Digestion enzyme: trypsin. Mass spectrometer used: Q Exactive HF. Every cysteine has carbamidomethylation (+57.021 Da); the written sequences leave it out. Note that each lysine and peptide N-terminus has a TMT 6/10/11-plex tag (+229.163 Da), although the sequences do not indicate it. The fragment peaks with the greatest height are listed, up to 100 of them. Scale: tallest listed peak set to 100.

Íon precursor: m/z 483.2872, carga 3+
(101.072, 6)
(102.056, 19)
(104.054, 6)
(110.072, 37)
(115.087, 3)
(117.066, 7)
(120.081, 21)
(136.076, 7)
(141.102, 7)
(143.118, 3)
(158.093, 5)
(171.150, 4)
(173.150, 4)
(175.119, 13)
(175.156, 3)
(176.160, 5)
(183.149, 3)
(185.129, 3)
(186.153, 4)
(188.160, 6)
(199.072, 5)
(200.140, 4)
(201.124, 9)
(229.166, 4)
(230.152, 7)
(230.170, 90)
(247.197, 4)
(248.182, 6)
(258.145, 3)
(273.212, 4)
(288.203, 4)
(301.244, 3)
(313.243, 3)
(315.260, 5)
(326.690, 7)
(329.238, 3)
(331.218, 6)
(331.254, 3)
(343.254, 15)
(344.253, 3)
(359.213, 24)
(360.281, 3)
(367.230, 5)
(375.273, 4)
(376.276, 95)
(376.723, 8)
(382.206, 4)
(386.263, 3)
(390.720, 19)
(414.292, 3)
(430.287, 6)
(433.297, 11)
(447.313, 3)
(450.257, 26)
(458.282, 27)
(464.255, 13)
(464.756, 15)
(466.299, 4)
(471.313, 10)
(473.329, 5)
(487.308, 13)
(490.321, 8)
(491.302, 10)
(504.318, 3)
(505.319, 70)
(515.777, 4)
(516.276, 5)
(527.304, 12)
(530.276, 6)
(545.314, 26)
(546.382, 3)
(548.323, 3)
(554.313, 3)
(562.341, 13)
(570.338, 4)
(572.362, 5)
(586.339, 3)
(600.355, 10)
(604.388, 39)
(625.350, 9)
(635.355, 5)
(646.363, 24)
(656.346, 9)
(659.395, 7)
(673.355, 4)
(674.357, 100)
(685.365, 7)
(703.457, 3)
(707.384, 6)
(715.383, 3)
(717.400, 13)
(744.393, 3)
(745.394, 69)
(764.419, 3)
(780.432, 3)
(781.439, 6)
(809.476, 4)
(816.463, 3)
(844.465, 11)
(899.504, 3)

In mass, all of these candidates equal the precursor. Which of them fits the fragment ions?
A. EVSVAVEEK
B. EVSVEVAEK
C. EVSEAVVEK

Option C.

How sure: 99%
Peak annotations: 376.28: y_1, 505.32: y_2, 604.39: y_3, 703.46: y_4, 359.21: b_1, 458.28: b_2, 545.31: b_3, 674.36: b_4, 745.39: b_5, 844.47: b_6, 487.31: y_2-H2O, 527.30: b_3-H2O, 656.35: b_4-H2O, 331.22: a_1, 430.29: a_2, 646.36: a_4, 717.40: a_5, 816.46: a_6, 102.06: immonium E, 230.17: intact tag